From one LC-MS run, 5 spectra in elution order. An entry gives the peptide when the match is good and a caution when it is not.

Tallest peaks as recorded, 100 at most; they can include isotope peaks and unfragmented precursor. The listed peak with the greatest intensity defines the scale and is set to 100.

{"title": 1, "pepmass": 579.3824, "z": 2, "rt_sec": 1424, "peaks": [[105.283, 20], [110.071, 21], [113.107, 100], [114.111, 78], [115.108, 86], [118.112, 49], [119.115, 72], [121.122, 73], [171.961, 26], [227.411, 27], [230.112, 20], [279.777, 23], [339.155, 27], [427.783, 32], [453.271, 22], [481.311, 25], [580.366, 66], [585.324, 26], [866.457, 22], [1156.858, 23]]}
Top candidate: unknown

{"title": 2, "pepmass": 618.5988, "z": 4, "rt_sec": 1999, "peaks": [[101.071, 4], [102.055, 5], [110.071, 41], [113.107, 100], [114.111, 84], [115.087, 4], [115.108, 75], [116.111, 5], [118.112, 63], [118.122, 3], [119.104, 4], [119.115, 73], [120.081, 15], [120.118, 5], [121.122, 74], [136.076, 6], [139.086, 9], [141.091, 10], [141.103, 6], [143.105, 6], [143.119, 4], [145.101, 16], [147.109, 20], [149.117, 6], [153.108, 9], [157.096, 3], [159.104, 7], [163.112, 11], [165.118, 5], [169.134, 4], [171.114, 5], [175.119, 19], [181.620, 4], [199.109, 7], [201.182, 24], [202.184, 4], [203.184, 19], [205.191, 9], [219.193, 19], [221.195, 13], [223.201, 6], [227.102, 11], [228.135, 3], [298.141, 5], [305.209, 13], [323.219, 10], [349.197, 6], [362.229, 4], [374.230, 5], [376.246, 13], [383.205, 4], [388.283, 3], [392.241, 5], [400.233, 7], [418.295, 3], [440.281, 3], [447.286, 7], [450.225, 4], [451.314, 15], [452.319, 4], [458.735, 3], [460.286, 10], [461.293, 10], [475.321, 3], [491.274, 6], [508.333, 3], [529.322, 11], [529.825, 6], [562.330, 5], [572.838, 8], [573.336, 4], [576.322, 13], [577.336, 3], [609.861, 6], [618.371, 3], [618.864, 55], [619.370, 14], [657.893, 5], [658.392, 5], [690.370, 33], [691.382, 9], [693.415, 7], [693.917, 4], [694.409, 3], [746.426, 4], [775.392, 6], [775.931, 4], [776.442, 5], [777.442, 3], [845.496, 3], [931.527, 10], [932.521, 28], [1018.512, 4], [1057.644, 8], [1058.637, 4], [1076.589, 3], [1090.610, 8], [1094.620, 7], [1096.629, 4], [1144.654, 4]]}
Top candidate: [+304.2054]-AAENPEAVAGLSPQK[+304.2054]PQR, 0.99
Fragment annotation: 175.119 = y1, 400.233 = y3, 1057.644 = y6, 529.322 = y6++, 1144.654 = y7, 572.838 = y7++, 657.893 = y9++, 693.415 = y10++, 562.330 = y13+++, 376.246 = b1, 447.286 = b2, 576.322 = b3, 690.370 = b4, 383.205 = y3-NH3, 1076.589 = b16-NH3++, 228.135 = internal VAG, 298.141 = internal PEA, 101.071 = immonium Q, 102.055 = immonium E, 305.209 = intact tag, 113.107 = reporter ion, 114.111 = reporter ion, 115.108 = reporter ion, 116.111 = reporter ion, 118.112 = reporter ion, 118.122 = reporter ion, 119.104 = reporter ion, 119.115 = reporter ion, 120.118 = reporter ion, 121.122 = reporter ion, 529.825 = y6++ iso1, 573.336 = y7++ iso1, 658.392 = y9++ iso1, 693.917 = y10++ iso1

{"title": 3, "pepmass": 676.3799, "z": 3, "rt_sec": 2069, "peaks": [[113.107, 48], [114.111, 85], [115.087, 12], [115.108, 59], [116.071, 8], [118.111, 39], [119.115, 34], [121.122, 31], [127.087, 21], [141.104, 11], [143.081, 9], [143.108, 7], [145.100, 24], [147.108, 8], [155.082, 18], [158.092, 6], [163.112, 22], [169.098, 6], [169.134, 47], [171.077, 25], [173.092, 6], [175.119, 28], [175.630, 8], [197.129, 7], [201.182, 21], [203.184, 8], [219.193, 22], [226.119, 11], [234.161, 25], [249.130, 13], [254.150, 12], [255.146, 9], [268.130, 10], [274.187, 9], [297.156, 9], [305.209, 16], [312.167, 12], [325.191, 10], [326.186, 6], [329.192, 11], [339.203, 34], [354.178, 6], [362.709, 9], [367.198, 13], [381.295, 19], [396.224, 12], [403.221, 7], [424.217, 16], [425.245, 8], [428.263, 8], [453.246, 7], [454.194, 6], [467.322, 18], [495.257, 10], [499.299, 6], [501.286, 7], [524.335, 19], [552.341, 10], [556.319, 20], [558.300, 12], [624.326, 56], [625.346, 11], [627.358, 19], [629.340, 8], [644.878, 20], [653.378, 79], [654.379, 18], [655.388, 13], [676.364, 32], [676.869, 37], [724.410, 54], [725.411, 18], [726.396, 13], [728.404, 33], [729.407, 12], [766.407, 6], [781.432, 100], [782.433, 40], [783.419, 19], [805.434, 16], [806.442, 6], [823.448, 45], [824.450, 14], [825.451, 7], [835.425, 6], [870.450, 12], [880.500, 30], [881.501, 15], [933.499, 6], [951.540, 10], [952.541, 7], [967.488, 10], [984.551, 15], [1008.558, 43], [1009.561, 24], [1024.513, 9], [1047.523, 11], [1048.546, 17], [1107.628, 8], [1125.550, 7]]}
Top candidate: no confident match

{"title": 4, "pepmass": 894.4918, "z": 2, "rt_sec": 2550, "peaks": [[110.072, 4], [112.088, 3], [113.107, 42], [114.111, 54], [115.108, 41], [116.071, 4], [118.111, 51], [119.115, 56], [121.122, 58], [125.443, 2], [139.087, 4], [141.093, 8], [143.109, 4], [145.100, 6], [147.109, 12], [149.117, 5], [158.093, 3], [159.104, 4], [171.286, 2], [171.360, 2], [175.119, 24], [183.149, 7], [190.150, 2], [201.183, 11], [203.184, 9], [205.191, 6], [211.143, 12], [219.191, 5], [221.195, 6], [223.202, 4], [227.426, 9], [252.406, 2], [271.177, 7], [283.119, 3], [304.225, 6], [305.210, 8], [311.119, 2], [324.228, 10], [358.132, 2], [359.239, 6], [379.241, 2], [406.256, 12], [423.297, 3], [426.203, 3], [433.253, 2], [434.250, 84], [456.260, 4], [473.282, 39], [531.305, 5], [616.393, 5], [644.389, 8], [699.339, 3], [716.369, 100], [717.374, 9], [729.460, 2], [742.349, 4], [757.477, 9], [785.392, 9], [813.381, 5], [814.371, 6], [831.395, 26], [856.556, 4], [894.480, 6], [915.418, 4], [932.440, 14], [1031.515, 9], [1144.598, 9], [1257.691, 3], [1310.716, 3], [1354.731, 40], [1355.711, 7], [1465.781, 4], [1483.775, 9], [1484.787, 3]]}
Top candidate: [+304.2054]-EPLLVTNGADNALR with an M+1 precursor, 0.75; or something unlisted, 0.25
Fragment annotation: 175.119 = y1, 359.239 = y3, 473.282 = y4, 716.369 = y7, 434.250 = b1, 531.305 = b2, 644.389 = b3, 757.477 = b4, 856.556 = b5, 158.093 = y1-NH3, 271.177 = y2-NH3, 456.260 = y4-NH3, 699.339 = y7-NH3, 813.381 = y8-NH3, 406.256 = a1, 616.393 = a3, 183.149 = internal PL-CO, 211.143 = internal PL, 324.228 = internal PLL, 358.132 = internal NGAD, 423.297 = internal PLLV, 112.088 = immonium R-NH3, 305.210 = intact tag, 113.107 = reporter ion, 114.111 = reporter ion, 115.108 = reporter ion, 118.111 = reporter ion, 119.115 = reporter ion, 121.122 = reporter ion, 717.374 = y7 iso1

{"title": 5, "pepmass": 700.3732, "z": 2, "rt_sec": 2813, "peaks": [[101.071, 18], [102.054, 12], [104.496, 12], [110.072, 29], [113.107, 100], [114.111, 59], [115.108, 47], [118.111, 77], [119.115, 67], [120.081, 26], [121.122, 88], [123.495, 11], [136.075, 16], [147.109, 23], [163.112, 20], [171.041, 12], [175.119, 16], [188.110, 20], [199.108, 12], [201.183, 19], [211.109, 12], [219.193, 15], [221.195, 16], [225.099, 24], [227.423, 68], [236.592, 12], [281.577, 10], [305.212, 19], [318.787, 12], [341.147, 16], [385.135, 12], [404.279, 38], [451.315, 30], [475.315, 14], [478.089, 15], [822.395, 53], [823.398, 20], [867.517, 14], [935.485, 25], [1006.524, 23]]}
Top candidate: unknown

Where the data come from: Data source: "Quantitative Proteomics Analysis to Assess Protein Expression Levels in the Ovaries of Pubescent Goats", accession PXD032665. Sample origin: Capra hircus. Protein cleavage by trypsin. Analysis was carried out on Q Exactive HF.